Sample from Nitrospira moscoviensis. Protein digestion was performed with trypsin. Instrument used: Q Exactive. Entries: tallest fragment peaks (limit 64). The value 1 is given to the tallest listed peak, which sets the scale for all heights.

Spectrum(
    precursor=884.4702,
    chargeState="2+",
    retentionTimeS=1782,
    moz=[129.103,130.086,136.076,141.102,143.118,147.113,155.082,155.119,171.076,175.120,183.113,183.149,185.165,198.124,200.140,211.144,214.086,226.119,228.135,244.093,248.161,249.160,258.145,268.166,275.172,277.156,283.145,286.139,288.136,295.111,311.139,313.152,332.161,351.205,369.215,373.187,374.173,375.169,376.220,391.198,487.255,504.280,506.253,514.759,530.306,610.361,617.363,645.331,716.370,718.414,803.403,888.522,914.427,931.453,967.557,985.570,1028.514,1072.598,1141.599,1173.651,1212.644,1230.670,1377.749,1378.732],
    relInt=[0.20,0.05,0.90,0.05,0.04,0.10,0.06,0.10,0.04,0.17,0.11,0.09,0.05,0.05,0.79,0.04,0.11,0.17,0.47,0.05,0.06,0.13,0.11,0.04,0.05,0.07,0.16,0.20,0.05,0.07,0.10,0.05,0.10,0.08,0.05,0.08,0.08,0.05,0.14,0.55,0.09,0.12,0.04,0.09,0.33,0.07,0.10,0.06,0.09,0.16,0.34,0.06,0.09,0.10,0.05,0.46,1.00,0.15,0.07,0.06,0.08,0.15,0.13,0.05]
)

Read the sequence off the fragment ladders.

Precursor (2+) at m/z 884.4702: neutral mass 1766.926 Da.

y series, C-terminal residue first, counted from water plus a proton (19.018):
y1 147.113: +128.095 = K
y2 248.161: +101.048 = T
y? 376.220: +128.059 = possibly Q, or A + G
y? 504.280: +128.060 = Q
y? 617.363: +113.083 = L/I
y? 718.414: +101.051 = T
y? 888.522: +170.108 = possibly A + V, or G + L/I
y? 985.570: +97.048 = P
y? 1072.598: +87.028 = S
y? 1173.651: +101.053 = T
y? 1230.670: +57.019 = G
y? 1377.749: +147.079 = F
MH+ exceeds the last y ion by 390.18, corresponding to a gap, not read here

b ions: N-terminus first, starting mass one proton (1.007):
b2 228.135: +227.128 = possibly A + R, or L/I + N, or Q + V
b3 391.198: +163.063 = Y

Sequence with mass gaps: <227.128>YFGTSP<170.108>TLQ<128.059>TK. Read L as L or I.

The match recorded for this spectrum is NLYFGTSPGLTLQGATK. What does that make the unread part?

227.128: NL, 227.127 by calculation
170.108: GL, 170.106 by calculation
128.059: GA, 128.059 by calculation
The whole peptide comes to 1766.920 Da, against 1766.926 measured.

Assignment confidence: confident
Fragment ions: 129.103 y1-H2O+ | 130.086 y1-NH3+ | 136.076 imm. Y | 147.113 y1+ | 155.082 internal PG | 200.140 a2+ | 228.135 b2+ | 248.161 y2+ | 249.160 internal LY-CO | 268.166 internal PGL | 277.156 internal LY | 283.145 internal YF-CO | 286.139 internal TSP | 311.139 internal YF | 369.215 internal PGLT | 373.187 b3-H2O+ | 374.173 b3-NH3+ | 376.220 y4+ | 391.198 b3+ | 487.255 y5-NH3+ | 504.280 y5+ | 610.361 internal PGLTLQ | 617.363 y6+ | 718.414 y7+ | 888.522 y9+ | 967.557 y10-H2O+ | 985.570 y10+ | 1072.598 y11+ | 1173.651 y12+ | 1230.670 y13+ | 1377.749 y14+